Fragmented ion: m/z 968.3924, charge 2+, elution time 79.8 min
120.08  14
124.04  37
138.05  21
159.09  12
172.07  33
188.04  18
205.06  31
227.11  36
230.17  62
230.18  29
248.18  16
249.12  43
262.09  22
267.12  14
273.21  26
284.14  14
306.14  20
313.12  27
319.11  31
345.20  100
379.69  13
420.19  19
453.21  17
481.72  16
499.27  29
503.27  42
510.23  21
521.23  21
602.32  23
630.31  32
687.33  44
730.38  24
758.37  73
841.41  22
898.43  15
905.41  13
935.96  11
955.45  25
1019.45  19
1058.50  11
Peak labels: b1+ 345.20 | b6+ 758.37 | tag ion 230.17 | b5+ 687.33 | y2-CH4SO+ 249.12 | int. GGG 172.07 | b4+ 630.31 | int. GGGM[Oxidation] 319.11 | b3+ 499.27 | y2+ 313.12 | b9-CH4SO+ 955.45 | a6+ 730.38 | a4+ 602.32 | int. M[Oxidation]GG 262.09 | b7-CH4SO+ 841.41 | y3-CH4SO+ 306.14 | b9+ 1019.45 | y5-CH4SO+ 420.19 | b8-CH4SO+ 898.43 | imm(F) 120.08 | b7+ 905.41
Peptide: [TMT6plex]-DPGMGAM[Oxidation]GGMGGGMGGGM[Oxidation]F
Confidence in the match: 75%
Competing matches: [TMT6plex]-DPGMGAM[Oxidation]GGM[Oxidation]GGGMGGGMF (confidence 10%); [TMT6plex]-DPGMGAM[Oxidation]GGMGGGM[Oxidation]GGGMF (confidence 5%)
The doubt is over which residue is modified.
Species: Homo sapiens; Observed mass: 1934.770 Da

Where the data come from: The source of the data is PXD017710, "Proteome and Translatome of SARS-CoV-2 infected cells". Taxon: Homo sapiens. Conditions of this sample: run type: fraction series; material: cells; fraction: 5. The digestion used trypsin. Instrument and fragmentation method: Q Exactive HF, HCD.